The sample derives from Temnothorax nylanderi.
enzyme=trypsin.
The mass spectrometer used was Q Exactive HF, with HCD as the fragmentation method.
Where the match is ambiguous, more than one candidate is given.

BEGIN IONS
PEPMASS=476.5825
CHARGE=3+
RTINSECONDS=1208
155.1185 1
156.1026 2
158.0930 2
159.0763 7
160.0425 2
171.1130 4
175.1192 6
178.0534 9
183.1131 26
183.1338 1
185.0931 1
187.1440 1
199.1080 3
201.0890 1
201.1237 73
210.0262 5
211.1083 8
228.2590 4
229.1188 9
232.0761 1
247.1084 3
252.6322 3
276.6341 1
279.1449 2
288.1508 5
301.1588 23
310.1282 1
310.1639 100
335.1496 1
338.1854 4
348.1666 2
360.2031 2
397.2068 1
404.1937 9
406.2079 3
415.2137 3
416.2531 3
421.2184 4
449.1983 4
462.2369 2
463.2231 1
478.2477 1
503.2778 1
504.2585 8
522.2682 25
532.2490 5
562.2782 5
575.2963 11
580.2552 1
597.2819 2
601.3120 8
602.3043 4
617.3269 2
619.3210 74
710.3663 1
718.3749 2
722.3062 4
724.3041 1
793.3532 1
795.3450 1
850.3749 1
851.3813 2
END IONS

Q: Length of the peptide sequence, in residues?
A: Peptide length = 13 residues.

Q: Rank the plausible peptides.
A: KMHAEITNSPTAK
Confidence: high

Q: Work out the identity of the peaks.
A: 199.1080 [b3^2], 201.1237 [y2-17], 397.2068 [b3], 406.2079 [b7^2], 416.2531 [y4], 463.2231 [b8^2], 503.2778 [y5], 580.2552 [b5-17], 597.2819 [b5], 617.3269 [y6], 710.3663 [b6], 718.3749 [y7]

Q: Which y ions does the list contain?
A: y4, y5, y6 and y7.

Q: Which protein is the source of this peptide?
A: Apolipophorins (LOC112453878, A0A6J1PMU0, Temnothorax curvispinosus), residues 1953 to 1965; number of other genes with the same peptide: 1.